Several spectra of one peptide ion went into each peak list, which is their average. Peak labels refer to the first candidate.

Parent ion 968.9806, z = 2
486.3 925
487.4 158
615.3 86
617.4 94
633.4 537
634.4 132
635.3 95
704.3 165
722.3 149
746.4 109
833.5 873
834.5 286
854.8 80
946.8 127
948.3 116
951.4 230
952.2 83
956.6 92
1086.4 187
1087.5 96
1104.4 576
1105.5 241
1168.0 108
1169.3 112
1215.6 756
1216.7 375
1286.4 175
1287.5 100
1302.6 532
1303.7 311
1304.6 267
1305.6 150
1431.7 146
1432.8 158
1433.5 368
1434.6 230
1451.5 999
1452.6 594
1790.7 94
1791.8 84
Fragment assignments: y4 486.3 | y5 633.4 | y6 746.4 | y7 833.5 | y11 1215.6 | y12 1302.6 | y13 1431.7 | b6 635.3 | b7 722.3 | b9 948.3 | b11 1104.4 | b13 1304.6 | b14 1451.5 | b17 1790.7 | y5-H2O 615.3 | b7-H2O 704.3 | b11-H2O 1086.4 | y4 isotope 487.4 | y5 isotope 634.4 | y7 isotope 834.5 | b11-H2O isotope 1087.5 | b11 isotope 1105.5 | y11 isotope 1216.7 | y12 isotope 1303.7 | b13 isotope 1305.6 | y13 isotope 1432.8 | b14 isotope 1452.6 | b17 isotope 1791.8
Putative peptide: AASEFESPEGVSLFPELK
Confidence: 99%
Formula: C88H133N19O30
Explained intensity: 84%
Bond coverage: 9 of 17
Taxon: Rattus norvegicus
Stretches of unproven order: A1-F5, P8-E9, G10-V11, P15-L17

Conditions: The material is from Rattus norvegicus. The data were collected using CID fragmentation. Fragments were measured at unit resolution, so match them within 0.5 m/z.